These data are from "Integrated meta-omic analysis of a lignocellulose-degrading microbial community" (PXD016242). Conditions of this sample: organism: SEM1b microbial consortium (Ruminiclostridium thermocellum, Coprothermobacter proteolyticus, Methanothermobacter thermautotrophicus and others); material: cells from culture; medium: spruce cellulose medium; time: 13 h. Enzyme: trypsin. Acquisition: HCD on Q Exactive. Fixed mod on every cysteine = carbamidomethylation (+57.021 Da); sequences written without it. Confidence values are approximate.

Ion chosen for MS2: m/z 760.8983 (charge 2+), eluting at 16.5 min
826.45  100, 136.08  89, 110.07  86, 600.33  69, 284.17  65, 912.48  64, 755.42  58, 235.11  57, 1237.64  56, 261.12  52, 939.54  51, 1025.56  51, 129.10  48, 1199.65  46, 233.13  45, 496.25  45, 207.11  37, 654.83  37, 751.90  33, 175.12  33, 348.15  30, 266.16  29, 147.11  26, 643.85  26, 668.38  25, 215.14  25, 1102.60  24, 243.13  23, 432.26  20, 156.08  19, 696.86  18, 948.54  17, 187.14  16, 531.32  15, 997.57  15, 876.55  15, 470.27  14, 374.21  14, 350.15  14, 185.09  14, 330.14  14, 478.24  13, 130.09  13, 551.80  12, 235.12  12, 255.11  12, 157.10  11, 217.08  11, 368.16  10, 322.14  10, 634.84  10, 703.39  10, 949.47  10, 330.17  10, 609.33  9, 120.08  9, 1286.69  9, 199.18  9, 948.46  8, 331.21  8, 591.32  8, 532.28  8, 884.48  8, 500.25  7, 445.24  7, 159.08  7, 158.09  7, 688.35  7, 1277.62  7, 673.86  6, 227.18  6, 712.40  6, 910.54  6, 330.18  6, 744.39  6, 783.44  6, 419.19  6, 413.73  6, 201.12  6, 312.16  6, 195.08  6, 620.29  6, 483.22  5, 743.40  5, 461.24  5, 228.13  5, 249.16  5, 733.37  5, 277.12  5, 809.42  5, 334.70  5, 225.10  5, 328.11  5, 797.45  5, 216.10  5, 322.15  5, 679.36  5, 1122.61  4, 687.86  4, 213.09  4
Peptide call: YASPYIASHVTGVR
Confidence in the match: 0.99
Competing matches: none in contention
Modified residues: none
Formula: C69H105N19O20
Error: +2.4 ppm
Matched intensity: 56%
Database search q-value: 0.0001
Protein match: Shikimate / quinate 5-dehydrogenase domain protein (COPRO5265_1114, B5Y9H6)
Location: 37-50
Taxon: Coprothermobacter proteolyticus
Precursor neutral mass: 1519.782 Da
Marked peaks:
* 110.07 = immonium H
* 129.10 = internal GV-CO
* 136.08 = immonium Y
* 157.10 = internal GV
* 158.09 = y1-NH3+
* 159.08 = internal AS
* 175.12 = y1+
* 185.09 = internal SP
* 201.12 = internal VT
* 207.11 = a2+
* 225.10 = internal SH
* 233.13 = internal PY-CO
* 235.11 = b2+
* 261.12 = internal PY
* 322.14 = b3+
* 330.14 = internal SPY-H2O
* 331.21 = y3+
* 348.15 = internal SPY
* 374.21 = internal PYI
* 413.73 = y8++
* 419.19 = b4+
* 432.26 = y4+
* 445.24 = internal PYIA
* 461.24 = internal SPYI
* 470.27 = y9++
* 531.32 = y5+
* 532.28 = internal PYIAS
* 551.80 = y10++
* 591.32 = y11-H2O++
* 600.33 = y11++
* 634.84 = y12-H2O++
* 643.85 = y12++
* 668.38 = y6+
* 679.36 = y13++
* 755.42 = y7+
* 809.42 = y8-NH3+
* 826.45 = y8+
* 939.54 = y9+
* 1102.60 = y10+
* 1199.65 = y11+
* 1286.69 = y12+